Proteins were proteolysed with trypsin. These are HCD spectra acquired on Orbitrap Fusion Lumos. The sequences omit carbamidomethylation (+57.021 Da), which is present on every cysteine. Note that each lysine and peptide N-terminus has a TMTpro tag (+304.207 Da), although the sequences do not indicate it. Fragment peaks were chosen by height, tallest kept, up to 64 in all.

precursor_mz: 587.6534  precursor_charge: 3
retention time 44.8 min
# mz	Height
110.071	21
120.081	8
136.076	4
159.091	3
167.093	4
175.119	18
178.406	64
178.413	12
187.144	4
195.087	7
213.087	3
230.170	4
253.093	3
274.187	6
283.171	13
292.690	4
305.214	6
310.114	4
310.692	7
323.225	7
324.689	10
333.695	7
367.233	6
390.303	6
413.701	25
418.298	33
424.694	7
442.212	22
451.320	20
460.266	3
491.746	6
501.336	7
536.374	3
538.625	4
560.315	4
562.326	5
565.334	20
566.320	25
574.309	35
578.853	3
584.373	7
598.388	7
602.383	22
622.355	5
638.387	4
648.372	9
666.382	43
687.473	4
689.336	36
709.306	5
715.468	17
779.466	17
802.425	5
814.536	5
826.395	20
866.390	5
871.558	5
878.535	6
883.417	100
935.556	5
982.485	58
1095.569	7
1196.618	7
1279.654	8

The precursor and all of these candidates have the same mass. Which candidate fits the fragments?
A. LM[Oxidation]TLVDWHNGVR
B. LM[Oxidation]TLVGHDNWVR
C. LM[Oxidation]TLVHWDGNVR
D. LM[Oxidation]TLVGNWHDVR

B = LM[Oxidation]TLVGHDNWVR. Compare the matched b and y ions: 13 for A, 19 for B, 13 for C and 16 for D.

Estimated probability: 0.99
Ion assignments:
- immonium H, 110.071
- immonium W, 159.091
- internal GH-CO, 167.093
- y1, 175.119
- internal GH, 195.087
- internal HD, 253.093
- y2, 274.187
- tag ion, 305.214
- internal GHD, 310.114
- a1, 390.303
- y6++, 413.701
- b1, 418.298
- y7++, 442.212
- y3, 460.266
- y8++, 491.746
- b2-CH4SO, 501.336
- b2, 565.334
- parent-CH4SO+++, 566.320
- y4, 574.309
- b3-CH4SO, 602.383
- a3, 638.387
- b3-H2O, 648.372
- b3, 666.382
- y5, 689.336
- b4-CH4SO, 715.468
- b4, 779.466
- b5-CH4SO, 814.536
- y6, 826.395
- y7-NH3, 866.390
- b6-CH4SO, 871.558
- b5, 878.535
- y7, 883.417
- b6, 935.556
- y8, 982.485
- y9, 1095.569
- y10, 1196.618
- y11-CH4SO, 1279.654